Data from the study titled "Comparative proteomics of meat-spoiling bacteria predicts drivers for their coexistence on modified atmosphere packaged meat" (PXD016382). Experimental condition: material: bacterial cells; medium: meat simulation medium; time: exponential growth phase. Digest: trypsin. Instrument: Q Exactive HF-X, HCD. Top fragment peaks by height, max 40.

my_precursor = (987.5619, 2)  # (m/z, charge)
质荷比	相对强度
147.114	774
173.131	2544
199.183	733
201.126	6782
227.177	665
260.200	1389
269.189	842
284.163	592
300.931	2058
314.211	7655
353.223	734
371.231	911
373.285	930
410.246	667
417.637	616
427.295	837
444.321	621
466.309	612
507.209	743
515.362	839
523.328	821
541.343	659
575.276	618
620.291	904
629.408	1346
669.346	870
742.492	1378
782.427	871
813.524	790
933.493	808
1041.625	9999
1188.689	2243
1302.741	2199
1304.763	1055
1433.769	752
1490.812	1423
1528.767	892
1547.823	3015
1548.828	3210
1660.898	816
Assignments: 147.114 y1 | 173.131 a2 | 199.183 int. II-CO | 201.126 b2 | 227.177 int. II | 260.200 y2 | 314.211 b3 | 373.285 y3 | 427.295 b4 | 444.321 y4 | 466.309 b5-H2O | 515.362 y5 | 523.328 b6-H2O | 541.343 b6 | 629.408 y6 | 742.492 y7 | 813.524 y8 | 933.493 b9 | 1041.625 y10 | 1188.689 y11 | 1302.741 y12 | 1433.769 y13 | 1490.812 y14 | 1547.823 y15 | 1548.828 y15 isotope | 1660.898 y16
Best hit: SIILGGMNFPMALNAAILK
Conf.: almost certain
Mods: none | Calculated mass: 1973.0842 Da | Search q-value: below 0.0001 | From protein: PTS fructose transporter subunit IIA (KII88_07925, A0AB35G0X1) | Location: 90-108 | Organism: Leuconostoc gelidum | Precursor neutral mass: 1973.109 Da | Residues whose order the peaks leave open: S1-I2, P10-M11